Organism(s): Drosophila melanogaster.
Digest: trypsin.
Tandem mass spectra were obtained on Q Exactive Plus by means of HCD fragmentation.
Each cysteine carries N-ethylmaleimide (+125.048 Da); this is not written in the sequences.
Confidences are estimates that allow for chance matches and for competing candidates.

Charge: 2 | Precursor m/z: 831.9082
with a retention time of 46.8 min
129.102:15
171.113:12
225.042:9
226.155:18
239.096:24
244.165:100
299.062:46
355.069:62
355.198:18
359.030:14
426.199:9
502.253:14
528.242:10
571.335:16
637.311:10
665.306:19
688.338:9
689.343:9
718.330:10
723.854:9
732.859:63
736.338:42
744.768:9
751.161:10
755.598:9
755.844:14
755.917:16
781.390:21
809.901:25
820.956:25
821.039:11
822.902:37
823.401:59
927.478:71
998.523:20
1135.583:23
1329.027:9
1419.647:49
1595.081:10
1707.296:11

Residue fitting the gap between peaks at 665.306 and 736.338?
Delta = 71.032; match: alanine (A) (residue mass 71.037).

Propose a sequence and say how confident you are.
TPSQNHAPSAAVEEPK
Chance of being right: 99%
Could also be: -

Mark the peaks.
y2 244.165, y4 502.253, y9 927.478, y10 998.523, y11 1135.583, y13++ 689.343, y14++ 732.859, y15++ 781.390, b5 528.242, b6 665.306, b7 736.338, b14 1419.647, y1-H2O 129.102, y2-H2O 226.155, y3-H2O 355.198, y14-H2O++ 723.854, b7-H2O 718.330, a2 171.113, a6 637.311, p-H2O++ 822.902, p-NH3++ 823.401

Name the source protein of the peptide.
Protein encore (enc, Q8MSX1), residues 944 to 959.

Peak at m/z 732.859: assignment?
The ion y14++ gives the peak at m/z 732.859; it corresponds to the last 14 residues (SQNHAPSAAVEEPK), charge 2+.

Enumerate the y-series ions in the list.
y2, y4, y9, y10, y11, y13, y14 and y15.

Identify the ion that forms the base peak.
The ion observed at m/z 244.165 is y2. It represents the last 2 residues (PK), charge 1+.